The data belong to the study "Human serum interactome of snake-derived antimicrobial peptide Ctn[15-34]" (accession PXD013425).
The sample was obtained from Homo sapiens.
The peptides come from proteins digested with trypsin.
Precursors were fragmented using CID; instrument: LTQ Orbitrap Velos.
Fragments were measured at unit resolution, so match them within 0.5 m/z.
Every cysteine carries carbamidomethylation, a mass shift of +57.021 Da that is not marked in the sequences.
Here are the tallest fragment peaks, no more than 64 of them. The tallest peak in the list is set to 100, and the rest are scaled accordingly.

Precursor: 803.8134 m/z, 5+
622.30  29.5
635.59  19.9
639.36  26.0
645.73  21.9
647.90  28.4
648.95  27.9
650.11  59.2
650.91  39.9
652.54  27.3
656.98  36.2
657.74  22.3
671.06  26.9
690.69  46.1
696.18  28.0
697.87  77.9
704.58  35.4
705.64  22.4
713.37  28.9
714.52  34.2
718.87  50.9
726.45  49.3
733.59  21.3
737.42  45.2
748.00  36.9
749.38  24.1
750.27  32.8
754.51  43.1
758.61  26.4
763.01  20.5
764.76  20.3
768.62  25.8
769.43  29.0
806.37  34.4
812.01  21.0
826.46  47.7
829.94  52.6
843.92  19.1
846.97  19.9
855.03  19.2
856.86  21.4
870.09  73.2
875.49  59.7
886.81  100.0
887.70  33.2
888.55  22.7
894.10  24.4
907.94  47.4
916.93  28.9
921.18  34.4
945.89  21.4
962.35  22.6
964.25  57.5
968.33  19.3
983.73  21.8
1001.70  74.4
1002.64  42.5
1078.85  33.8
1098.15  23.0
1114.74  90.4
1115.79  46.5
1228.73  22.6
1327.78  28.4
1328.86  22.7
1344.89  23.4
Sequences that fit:
1. SFVHLEPMSHELPCGHTQTVQAHYILN(+0.98)GGTLLGLKK as its M+1 isotope (probable)
Formula: C179H281N49O52S2; Theoretical neutral mass: 4013.0292 Da; Bond coverage: 11 of 35; Protein: Alpha-2-macroglobulin (A2M, P01023); Residues: 457-492
Fragment ions: 886.81 y9 | 1001.70 y10 +N(+0.98) | 1114.74 y11 +L | 696.18 y13++ +YI | 764.76 y14++ +H | 964.25 y18++ | 1078.85 y20++ +TQ | 870.09 y24+++ | 907.94 y25+++ +L | 713.37 b6 | 647.90 b11++ | 704.58 b12++ +L | 806.37 b21+++ | 983.73 y10-H2O | 829.94 y8 or b22+++ | 887.70 y9 iso1 | 1002.64 y10 iso1 | 1115.79 y11 iso1